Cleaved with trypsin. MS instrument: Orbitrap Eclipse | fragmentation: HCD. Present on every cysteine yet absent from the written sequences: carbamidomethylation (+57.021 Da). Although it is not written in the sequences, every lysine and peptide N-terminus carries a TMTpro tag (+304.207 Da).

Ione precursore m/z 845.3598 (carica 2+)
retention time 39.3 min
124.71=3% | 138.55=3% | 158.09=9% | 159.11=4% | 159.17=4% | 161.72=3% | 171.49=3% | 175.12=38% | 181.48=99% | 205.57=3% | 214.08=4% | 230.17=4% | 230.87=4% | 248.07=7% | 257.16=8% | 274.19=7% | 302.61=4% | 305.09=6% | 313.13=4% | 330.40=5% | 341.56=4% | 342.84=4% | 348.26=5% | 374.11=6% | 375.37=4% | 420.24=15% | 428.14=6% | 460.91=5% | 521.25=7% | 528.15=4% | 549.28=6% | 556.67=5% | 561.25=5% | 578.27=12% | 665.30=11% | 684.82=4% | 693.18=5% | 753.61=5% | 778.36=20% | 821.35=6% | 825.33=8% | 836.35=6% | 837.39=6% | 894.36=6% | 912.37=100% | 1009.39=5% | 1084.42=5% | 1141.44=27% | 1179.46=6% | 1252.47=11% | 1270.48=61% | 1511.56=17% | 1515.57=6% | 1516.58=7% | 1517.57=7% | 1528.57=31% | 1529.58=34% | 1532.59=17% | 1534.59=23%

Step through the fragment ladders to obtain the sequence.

The precursor m/z of 845.3598 at charge 2+ translates to a neutral mass of 1688.705 Da.

Starting from water plus a proton (19.018), the y series reads from the C-terminus:
y1 175.12: +156.10 = R
y2 274.19: +99.07 = V
y4 521.25: +247.06 = possibly C(+57.02) + S
y5 578.27: +57.02 = G
y6 665.30: +87.03 = S
y7 825.33: +160.03 = C(+57.02)
y8 912.37: +87.04 = S
y10 1084.42: +172.05 = possibly D + G
y11 1141.44: +57.02 = G
y12 1270.48: +129.04 = E
Last y -> MH+ (whole peptide): 419.23 = D with the terminal +304.21

With a proton (1.007) as the starting point, the b ladder from the N-terminus reads:
b1 420.24: +419.23 = D with the terminal +304.21
b2 549.28: +129.04 = E
b ion 778.36: +229.08 = possibly D + N

What the steps support is DEG{172.05}SCSG{247.06}VR; they leave the rest open.

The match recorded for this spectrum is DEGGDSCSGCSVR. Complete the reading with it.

- GD: calculated 172.048, observed 172.05
- C(+57.02)S: calculated 247.063, observed 247.06
Peptide mass: 1688.705 Da (calculated).

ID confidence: 0.99
Fragment ions: {"y(1) +R": 175.12, "y(2) +V": 274.19, "y(4) +CS": 521.25, "y(5) +G": 578.27, "y(6) +S": 665.30, "y(7) +C": 825.33, "y(8) +S": 912.37, "y(10) +GD": 1084.42, "y(11) +G": 1141.44, "y(12) +E": 1270.48, "b(1) +D": 420.24, "b(2) +E": 549.28, "b(5) +GGD": 778.36, "y(1)-NH3": 158.09, "y(2)-NH3": 257.16, "y(5)-NH3": 561.25, "y(8)-H2O": 894.36, "y(9)-H2O": 1009.39, "y(12)-H2O": 1252.47, "prec-H2O(2+)": 836.35, "internal-SC": 248.07, "internal-CSG": 305.09}